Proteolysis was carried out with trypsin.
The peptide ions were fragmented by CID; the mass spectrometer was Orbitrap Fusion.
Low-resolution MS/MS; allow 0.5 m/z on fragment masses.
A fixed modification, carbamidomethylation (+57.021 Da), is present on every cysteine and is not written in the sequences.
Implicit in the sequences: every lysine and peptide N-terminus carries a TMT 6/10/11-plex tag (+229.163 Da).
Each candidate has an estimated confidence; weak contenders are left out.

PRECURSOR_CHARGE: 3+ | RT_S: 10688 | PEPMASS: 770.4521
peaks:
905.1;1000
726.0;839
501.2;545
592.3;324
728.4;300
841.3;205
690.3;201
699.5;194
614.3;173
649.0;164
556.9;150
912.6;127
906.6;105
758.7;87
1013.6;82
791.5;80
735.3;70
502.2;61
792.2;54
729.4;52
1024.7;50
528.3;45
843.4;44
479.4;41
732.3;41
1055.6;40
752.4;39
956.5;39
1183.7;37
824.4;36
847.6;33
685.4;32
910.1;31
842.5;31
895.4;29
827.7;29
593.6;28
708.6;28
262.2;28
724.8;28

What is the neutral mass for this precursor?
Neutral mass: 2308.334 Da; formula: (m/z − 1.00728) × 3.

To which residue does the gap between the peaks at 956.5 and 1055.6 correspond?
Delta = 99.1; match: valine (V) (residue mass 99.1).

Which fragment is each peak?
mz,ion
262.2,y2 +SR
501.2,y5 +PAA
614.3,y6 +L
728.4,y7 +N
841.3,y8 +L
912.6,y9 +A
1013.6,y10 +T
843.4,b6
956.5,b7 +I
1055.6,b8 +V
556.9,b9^2+ +G
1183.7,b10 +A
592.3,b10^2+
649.0,b11^2+ +L
699.5,b12^2+ +T
791.5,b14^2+ +AL
905.1,b16^2+ +NL
1024.7,b19^2+ +PAA
824.4,y8-NH3
895.4,y9-NH3
690.3,b12-H2O^2+
726.0,b13-H2O^2+
502.2,y5 iso1
729.4,y7 iso1
842.5,y8 iso1

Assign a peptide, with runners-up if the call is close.
LSGVEQIVGALTALNLPAASR - 99%

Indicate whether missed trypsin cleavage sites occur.
Zero missed sites.

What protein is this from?
Protein kinase domain-containing protein (PAPYR_5306, A0ABQ8UN91), residues 2225 to 2245.

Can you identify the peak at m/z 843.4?
m/z 843.4 is identified as b6, representing the first 6 residues (LSGVEQ), charge 1+.